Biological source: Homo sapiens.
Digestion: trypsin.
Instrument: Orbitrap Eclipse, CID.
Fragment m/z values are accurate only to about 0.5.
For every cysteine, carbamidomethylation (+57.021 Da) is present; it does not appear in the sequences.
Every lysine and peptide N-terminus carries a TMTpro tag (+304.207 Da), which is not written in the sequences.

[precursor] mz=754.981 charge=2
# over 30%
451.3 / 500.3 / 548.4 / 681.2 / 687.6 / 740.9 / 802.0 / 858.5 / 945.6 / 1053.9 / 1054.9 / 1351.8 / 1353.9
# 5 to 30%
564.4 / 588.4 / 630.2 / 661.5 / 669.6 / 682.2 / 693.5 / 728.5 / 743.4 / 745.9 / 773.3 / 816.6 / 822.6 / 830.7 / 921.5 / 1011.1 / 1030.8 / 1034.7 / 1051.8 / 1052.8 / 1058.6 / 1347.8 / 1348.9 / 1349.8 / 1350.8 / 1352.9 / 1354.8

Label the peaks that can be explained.
451.3 (y1+), 564.4 (y2+), 693.5 (y3+), 822.6 (y4+), 921.5 (y5+), 1034.7 (y6+), 588.4 (b3+), 687.6 (b4+), 816.6 (b5+), 945.6 (b6+), 1058.6 (b7+), 669.6 (b4-H2O+), 745.9 (parent-H2O++)

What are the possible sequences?
GLLVEELK, very high

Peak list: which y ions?
y1, y2, y3, y4, y5 and y6.

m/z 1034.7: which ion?
The peak at m/z 1034.7 is the ion y6+, which here means the last 6 residues (LVEELK), charge 1+.